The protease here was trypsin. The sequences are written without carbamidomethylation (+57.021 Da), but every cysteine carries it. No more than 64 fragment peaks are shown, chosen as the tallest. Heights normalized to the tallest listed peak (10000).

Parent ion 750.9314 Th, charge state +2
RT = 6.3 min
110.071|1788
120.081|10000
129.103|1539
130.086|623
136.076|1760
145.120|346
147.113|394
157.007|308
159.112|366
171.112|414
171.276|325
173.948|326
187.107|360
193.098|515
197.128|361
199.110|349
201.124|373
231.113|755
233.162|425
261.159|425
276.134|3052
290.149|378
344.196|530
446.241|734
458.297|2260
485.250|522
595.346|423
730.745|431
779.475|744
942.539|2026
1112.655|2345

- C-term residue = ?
  Lysine (K).

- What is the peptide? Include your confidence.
  GAFLGIYAIHPLTK 0.99

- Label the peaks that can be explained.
  147.113 is y1, 458.297 is y4, 779.475 is y7, 942.539 is y8, 1112.655 is y10, 276.134 is b3, 446.241 is b5, 129.103 is y1-H2O, 130.086 is y1-NH3, 171.112 is int(LG), 233.162 is int(FL-CO), 261.159 is int(FL), 485.250 is int(YAIH), 110.071 is immonium H, 120.081 is immonium F, 136.076 is immonium Y

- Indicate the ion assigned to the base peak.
  m/z 120.081 corresponds to immonium F, i.e. the immonium ion of phenylalanine.

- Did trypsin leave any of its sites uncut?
  Zero missed sites.

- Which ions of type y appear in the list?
  y1, y4, y7, y8 and y10.

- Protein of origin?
  Leucine--tRNA ligase (leuS, P56457, Helicobacter pylori), residues 304 to 317.